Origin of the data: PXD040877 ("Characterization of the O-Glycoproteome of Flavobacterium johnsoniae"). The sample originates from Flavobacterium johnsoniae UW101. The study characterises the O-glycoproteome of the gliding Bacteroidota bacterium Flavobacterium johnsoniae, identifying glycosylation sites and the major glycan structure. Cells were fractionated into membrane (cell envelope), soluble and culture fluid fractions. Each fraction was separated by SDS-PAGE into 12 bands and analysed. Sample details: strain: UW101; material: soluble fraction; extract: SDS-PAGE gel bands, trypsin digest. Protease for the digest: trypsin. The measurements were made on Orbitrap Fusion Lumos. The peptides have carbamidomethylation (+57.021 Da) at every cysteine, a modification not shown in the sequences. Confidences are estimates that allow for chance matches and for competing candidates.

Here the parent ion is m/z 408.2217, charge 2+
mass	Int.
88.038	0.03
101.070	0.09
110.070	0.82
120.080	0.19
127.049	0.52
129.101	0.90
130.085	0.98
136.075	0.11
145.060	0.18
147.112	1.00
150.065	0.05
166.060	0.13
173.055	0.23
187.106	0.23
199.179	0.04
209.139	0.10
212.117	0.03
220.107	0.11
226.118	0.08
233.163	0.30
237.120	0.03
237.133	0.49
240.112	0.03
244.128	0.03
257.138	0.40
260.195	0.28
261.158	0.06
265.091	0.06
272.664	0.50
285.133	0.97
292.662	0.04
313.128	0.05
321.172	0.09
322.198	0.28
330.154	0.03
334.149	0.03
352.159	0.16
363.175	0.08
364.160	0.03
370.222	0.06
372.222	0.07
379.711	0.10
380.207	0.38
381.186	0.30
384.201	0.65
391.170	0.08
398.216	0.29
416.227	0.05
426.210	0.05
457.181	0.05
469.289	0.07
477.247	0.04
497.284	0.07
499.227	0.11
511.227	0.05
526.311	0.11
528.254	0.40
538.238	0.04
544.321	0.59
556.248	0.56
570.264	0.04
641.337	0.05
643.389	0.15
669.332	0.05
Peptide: GDVHFIK
Est. probability: 95%
Could also be: n/a
PTMs: none
Molecular formula: C38H58N10O10
Mass error: -6.0 ppm
Explained intensity: 79%
Cleavages seen: 5 of 6
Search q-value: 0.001
Protein: Carbonic anhydrase/acetyltransferase isoleucine patch superfamily-like protein (Fjoh_1678, A5FJA3)
Protein positions: 45-51
Taxon: Flavobacterium johnsoniae
Neutral mass: 814.429 Da
Fragment assignments:
  88.038 Imm-D
  110.070 Imm-H
  120.080 Imm-F
  129.101 y1-H2O+
  130.085 y1-NH3+
  145.060 a2+
  147.112 y1+
  173.055 b2+
  209.139 int(VH-CO)
  233.163 int(FI-CO)
  237.133 int(VH)
  244.128 a3+
  257.138 int(HF-CO)
  260.195 y2+
  261.158 int(FI)
  272.664 y4++
  285.133 int(HF)
  322.198 y5++
  352.159 int(DVH)
  379.711 y6++
  384.201 int(VHF)
  391.170 b4-H2O+
  398.216 int(HFI)
  497.284 int(VHFI)
  499.227 int(DVHF)
  526.311 y4-H2O+
  528.254 a5+
  538.238 b5-H2O+
  544.321 y4+
  556.248 b5+
  641.337 a6+
  643.389 y5+
  669.332 b6+